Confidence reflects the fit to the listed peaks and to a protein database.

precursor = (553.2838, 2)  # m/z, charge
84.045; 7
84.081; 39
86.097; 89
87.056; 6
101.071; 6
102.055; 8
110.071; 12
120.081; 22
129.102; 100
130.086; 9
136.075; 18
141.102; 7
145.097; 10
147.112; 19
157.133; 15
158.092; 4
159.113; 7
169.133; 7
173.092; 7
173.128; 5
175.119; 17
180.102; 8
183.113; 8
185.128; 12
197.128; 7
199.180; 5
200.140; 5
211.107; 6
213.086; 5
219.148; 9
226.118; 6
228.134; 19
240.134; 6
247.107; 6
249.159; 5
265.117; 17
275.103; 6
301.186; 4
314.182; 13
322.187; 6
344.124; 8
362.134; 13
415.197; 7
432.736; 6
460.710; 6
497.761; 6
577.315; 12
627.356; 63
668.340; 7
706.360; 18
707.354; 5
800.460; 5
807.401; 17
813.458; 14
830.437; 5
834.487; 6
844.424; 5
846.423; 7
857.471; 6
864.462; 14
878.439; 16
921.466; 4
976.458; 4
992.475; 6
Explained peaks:
mz,ion
175.119,y1 +R
577.315,y5
706.360,y6 +E
807.401,y7 +T
878.439,y8 +A
992.475,y9 +N
228.134,b2 +LN
158.092,y1-NH3
211.107,b2-NH3
200.140,a2
84.045,Imm-E-H2O
86.097,Imm-L/I
87.056,Imm-N
102.055,Imm-E
Match: LNATEMTAVR [90%]
Calculated mass: 1104.5597 Da
Share of listed intensity explained: 28%
Bonds covered: 6 of 9
Observed mass: 1104.553 Da
Order taken from the database: M6-V9

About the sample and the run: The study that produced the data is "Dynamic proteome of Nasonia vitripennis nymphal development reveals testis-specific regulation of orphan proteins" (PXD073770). Derived from Nasonia vitripennis. Proteins were subjected to digestion with trypsin. Acquired on Q Exactive HF.